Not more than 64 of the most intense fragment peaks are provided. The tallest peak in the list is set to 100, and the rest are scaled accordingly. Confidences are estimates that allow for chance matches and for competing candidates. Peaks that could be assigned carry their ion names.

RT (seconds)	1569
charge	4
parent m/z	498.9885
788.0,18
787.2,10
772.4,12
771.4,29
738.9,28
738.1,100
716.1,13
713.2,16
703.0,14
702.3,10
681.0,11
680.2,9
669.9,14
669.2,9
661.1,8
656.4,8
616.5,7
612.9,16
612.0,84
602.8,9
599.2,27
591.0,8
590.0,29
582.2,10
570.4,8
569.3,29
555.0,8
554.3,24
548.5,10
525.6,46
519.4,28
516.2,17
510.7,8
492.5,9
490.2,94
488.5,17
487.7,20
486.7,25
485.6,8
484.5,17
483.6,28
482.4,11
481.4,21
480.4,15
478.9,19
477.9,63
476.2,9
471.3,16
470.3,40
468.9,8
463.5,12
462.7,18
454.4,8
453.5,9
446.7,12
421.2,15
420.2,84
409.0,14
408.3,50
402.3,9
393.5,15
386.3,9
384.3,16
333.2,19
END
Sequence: no confident match
Measured neutral mass: 1991.925 Da

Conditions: In terms of species, the sample is from Mycobacterium tuberculosis variant bovis BCG. Conditions of this sample: strain: BCG; material: membrane vesicles; extract: SDS-PAGE in-gel tryptic digest. The peptides come from proteins digested with trypsin. Data were collected on LTQ Orbitrap Velos Pro. Fragments were measured at unit resolution, so match them within 0.5 m/z.